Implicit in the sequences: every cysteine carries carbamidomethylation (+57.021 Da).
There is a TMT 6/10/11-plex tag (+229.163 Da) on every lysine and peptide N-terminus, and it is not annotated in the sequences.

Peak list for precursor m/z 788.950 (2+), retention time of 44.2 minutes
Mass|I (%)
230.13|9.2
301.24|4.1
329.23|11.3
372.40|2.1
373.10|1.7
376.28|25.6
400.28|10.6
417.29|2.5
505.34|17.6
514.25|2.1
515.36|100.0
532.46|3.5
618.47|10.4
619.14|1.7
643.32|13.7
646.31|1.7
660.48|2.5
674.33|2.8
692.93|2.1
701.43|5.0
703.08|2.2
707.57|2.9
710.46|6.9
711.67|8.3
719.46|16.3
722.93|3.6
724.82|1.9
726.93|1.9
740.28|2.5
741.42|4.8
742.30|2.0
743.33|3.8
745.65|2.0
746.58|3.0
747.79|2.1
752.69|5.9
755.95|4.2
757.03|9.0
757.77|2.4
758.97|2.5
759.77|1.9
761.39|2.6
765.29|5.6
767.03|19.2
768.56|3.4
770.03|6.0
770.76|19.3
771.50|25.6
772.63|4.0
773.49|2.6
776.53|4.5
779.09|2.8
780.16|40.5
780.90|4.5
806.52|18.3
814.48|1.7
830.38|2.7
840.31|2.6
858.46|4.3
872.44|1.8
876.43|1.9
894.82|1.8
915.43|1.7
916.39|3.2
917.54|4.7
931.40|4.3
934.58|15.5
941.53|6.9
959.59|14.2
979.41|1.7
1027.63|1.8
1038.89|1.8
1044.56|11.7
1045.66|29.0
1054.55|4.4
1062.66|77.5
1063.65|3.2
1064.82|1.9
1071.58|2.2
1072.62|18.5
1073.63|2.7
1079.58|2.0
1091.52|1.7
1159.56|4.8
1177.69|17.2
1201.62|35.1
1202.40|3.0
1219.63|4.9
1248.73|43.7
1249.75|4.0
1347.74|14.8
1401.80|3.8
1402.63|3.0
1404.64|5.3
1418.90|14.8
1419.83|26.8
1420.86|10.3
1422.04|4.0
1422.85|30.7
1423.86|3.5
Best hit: VADQQSTLEK - 99%
Modified residues: only the fixed ones
Elemental formula: C62[13C]8H119N15[15N]2O23
Calculated monoisotopic mass: 1575.8874 Da
Share of listed intensity explained: 64%
Backbone bonds with an ion: 9 of 9
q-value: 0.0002
Measured neutral mass: 1575.885 Da
Residues the ladder does not order: none
Assignments:
* 376.28 = y1
* 505.34 = y2
* 618.47 = y3
* 719.46 = y4
* 806.52 = y5
* 934.58 = y6
* 1062.66 = y7
* 1177.69 = y8
* 1248.73 = y9
* 329.23 = b1
* 400.28 = b2
* 515.36 = b3
* 643.32 = b4
* 771.50 = b5
* 858.46 = b6
* 959.59 = b7
* 1072.62 = b8
* 1201.62 = b9
* 701.43 = y4-H2O
* 917.54 = y6-NH3
* 1045.66 = y7-NH3
* 1159.56 = y8-H2O
* 941.53 = b7-H2O
* 1054.55 = b8-H2O
* 301.24 = a1
* 372.40 = a2
* 1044.56 = y7-H2O or a8
* 780.16 = parent-H2O 2+
* 772.63 = b5 M+1
* 1063.65 = y7 M+1
* 1073.63 = b8 M+1
* 1249.75 = y9 M+1

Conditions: Biological source: Homo sapiens. Digestion enzyme: trypsin. These are CID spectra acquired on Orbitrap Fusion Lumos. Fragment tolerance: 0.5 m/z.